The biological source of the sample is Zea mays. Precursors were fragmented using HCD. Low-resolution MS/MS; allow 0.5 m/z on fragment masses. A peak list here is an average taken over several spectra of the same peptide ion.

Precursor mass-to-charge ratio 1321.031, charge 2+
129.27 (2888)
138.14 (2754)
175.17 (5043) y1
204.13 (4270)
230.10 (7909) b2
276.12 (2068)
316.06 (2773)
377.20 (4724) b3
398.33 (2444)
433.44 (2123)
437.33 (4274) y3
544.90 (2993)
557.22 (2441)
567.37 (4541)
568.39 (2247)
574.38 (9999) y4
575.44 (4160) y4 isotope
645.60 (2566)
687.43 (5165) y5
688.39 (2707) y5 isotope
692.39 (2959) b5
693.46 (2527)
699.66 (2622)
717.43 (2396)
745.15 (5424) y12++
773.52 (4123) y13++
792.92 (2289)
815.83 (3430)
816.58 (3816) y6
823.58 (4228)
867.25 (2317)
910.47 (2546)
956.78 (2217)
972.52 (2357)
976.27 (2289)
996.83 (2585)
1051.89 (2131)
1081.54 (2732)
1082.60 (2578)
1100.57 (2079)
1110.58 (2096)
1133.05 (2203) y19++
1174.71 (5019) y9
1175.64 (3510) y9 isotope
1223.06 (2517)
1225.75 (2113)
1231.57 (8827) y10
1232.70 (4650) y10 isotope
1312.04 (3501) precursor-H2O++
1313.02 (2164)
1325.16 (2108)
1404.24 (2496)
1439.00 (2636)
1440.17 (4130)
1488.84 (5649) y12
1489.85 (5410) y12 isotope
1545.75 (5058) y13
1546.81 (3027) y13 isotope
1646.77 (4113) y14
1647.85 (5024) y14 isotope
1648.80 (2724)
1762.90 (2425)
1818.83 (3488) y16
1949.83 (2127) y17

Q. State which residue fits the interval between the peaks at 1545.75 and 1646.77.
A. The two peaks differ by 101.02; this matches threonine (T), residue mass 101.05.

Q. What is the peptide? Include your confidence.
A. DNFWEMGDTGPC(+57.02)GPC(+57.02)TEIHFDR
Probability correct: 0.99
Not ruled out: none in contention

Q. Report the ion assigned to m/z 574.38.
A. That's y4 at m/z 574.38, in other words the last 4 residues (HFDR), charge 1+.

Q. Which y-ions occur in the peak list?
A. y1, y3, y4, y5, y6, y9, y10, y12, y13, y14, y16, y17 and y19.